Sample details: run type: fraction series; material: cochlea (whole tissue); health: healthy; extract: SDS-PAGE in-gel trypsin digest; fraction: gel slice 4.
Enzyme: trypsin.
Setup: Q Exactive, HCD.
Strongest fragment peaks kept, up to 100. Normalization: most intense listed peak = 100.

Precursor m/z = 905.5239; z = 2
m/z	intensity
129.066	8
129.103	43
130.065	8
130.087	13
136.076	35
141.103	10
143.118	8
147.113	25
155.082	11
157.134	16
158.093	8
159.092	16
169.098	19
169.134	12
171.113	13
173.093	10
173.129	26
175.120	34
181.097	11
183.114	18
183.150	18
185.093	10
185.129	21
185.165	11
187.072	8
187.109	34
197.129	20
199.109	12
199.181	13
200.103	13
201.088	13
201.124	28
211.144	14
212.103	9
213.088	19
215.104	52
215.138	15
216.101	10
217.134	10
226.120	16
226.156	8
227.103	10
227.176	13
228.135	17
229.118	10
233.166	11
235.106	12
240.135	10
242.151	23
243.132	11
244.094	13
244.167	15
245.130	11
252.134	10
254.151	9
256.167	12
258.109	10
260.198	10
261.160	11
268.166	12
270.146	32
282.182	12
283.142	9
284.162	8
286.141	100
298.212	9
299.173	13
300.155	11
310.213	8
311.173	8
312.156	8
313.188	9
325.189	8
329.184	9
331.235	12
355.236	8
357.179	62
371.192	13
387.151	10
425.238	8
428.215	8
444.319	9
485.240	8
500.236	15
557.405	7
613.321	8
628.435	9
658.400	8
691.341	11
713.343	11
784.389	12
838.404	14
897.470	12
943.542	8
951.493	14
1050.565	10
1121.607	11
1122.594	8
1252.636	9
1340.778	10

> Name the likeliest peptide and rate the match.
DVAAIAGGLVDAEALIALK
Chance of being right: 99%

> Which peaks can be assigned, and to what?
129.103 [y(1)-H2O], 130.087 [y(1)-NH3], 147.113 [y(1)], 187.109 [a(2)], 215.104 [b(2)], 228.135 [int. GGL], 242.151 [int. VAA], 256.167 [int. AAI], 260.198 [y(2)], 286.141 [b(3)], 298.212 [int. ALI], 299.173 [int. IAGG], 313.188 [int. AIAG], 329.184 [a(4)], 331.235 [y(3)], 355.236 [int. VAAI], 357.179 [b(4)], 387.151 [int. DAEA], 444.319 [y(4)], 557.405 [y(5)], 628.435 [y(6)], 943.542 [y(9)], 1340.778 [y(14)]

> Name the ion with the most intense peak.
m/z 286.141 is due to b(3), that is, the first 3 residues (DVA), charge 1+.

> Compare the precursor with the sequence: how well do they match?
Theoretical m/z 905.5197; mass error +4.7 ppm.

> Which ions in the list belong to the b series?
b2, b3 and b4.